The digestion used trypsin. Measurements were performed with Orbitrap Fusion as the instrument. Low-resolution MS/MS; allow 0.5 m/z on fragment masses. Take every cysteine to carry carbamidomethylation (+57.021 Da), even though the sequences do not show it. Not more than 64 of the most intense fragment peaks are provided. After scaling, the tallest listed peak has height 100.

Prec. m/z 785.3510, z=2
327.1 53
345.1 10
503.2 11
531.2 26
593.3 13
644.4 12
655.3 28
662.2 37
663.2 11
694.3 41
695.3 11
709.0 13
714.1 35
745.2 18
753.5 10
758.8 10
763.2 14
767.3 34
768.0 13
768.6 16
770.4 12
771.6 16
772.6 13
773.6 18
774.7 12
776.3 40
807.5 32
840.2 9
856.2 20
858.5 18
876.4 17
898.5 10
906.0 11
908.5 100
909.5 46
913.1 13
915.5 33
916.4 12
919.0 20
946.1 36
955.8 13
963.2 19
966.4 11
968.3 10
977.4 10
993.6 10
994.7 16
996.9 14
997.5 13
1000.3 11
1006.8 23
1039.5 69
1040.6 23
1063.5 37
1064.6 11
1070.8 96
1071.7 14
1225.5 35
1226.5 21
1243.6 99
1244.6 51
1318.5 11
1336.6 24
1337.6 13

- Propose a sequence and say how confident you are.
  - DGGDWMTLTEMVSK - secure, 99%

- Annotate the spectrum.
  327.1: b4-H2O | 345.1: b4 | 503.2: a5 | 531.2: b5 | 593.3: y5 | 662.2: b6 | 663.2: b6 M+1 | 694.3: y6 | 695.3: y6 M+1 | 745.2: b7-H2O | 763.2: b7 | 776.3: precursor-H2O++ | 807.5: y7 | 876.4: b8 | 908.5: y8 | 909.5: y8 M+1 | 977.4: b9 | 1039.5: y9 | 1040.6: y9 M+1 | 1225.5: y10 | 1226.5: y10 M+1 | 1318.5: b12-H2O | 1336.6: b12 | 1337.6: b12 M+1

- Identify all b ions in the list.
  b4, b5, b6, b7, b8, b9 and b12.

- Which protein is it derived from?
  Uncharacterized protein (KP509_17G083500, A0A8T2SY20), residues 209 to 222.

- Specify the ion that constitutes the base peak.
  What appears at m/z 908.5 is y8, namely the last 8 residues (TLTEMVSK), charge 1+.

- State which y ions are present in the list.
  y5, y6, y7, y8, y9 and y10.